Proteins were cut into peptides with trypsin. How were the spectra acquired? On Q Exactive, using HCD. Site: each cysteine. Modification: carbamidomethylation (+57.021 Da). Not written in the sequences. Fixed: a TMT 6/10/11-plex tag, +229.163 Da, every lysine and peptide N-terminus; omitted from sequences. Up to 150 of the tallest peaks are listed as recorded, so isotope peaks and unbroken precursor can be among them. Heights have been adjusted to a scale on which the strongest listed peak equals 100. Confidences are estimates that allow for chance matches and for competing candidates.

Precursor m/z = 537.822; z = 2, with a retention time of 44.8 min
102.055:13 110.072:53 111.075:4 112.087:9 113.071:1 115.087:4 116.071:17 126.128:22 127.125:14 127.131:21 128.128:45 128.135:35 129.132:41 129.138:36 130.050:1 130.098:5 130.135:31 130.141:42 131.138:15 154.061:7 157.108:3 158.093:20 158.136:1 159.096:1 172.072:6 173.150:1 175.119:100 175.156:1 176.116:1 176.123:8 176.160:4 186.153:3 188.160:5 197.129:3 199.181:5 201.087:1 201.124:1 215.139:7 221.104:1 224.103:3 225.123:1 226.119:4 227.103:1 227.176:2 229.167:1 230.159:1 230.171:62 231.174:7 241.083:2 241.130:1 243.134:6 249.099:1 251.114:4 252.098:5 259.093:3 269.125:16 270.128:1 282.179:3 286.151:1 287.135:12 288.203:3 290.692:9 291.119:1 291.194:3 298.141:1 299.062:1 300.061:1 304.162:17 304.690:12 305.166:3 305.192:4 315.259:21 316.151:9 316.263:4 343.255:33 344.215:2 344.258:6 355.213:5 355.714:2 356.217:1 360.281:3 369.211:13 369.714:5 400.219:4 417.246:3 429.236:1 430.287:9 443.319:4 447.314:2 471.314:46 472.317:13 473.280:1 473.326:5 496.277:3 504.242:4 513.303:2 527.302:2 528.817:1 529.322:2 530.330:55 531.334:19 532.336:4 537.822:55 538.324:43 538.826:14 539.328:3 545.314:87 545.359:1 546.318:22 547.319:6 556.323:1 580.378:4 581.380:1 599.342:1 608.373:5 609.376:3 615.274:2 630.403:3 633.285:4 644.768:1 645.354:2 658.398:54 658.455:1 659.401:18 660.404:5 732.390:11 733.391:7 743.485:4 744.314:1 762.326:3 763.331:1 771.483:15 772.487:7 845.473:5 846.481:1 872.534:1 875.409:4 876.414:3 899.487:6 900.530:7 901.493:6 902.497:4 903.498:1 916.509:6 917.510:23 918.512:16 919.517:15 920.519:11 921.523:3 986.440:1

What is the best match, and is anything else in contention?
1. ISDLIER	99%

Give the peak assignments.
imm E 102.055, imm R-NH3 112.087, reporter 126.128, reporter 127.125, reporter 127.131, reporter 128.128, reporter 128.135, reporter 129.132, reporter 129.138, reporter 130.135, reporter 130.141, reporter 131.138, y(1)-H2O 157.108, y(1)-NH3 158.093, y(1)-NH3 isotope 159.096, y(1) 175.119, y(1) isotope 176.123, LI-CO internal 199.181, IE-CO internal 215.139, IE-H2O internal 225.123, LI internal 227.176, intact tag 230.171, intact tag isotope 231.174, IE internal 243.134, y(2)-H2O 286.151, y(2)-NH3 287.135, SDL-H2O internal 298.141, y(2) 304.162, y(2) isotope 305.166, a(1) 315.259, SDL internal 316.151, a(1) isotope 316.263, b(1) 343.255, b(1) isotope 344.258, LIE internal 356.217, y(3)-NH3 400.219, y(3) 417.246, SDLI internal 429.236, b(2) 430.287, y(4)-NH3 513.303, b(3)-H2O 527.302, parent-H2O^2 528.817, y(4) 530.330, y(4) isotope 531.334, y(4) 2nd isotope 532.336, parent^2 537.822, parent^2 isotope 538.324, parent^2 2nd isotope 538.826, parent^2 3rd isotope 539.328, b(3) 545.314, b(3) isotope 546.318, b(3) 2nd isotope 547.319, a(4) 630.403, y(5) 645.354, b(4) 658.398, b(4) isotope 659.401, b(4) 2nd isotope 660.404, y(6) 732.390, y(6) isotope 733.391, a(5) 743.485, b(5) 771.483, b(5) isotope 772.487, a(6) 872.534, b(6) 900.530
Likely interfering peptide: IQHELEEAEER [z=3] - b(2) 471.314, y(4) 504.242, b(3) 608.373, y(5) 633.285, y(6) 762.326, y(7) 875.409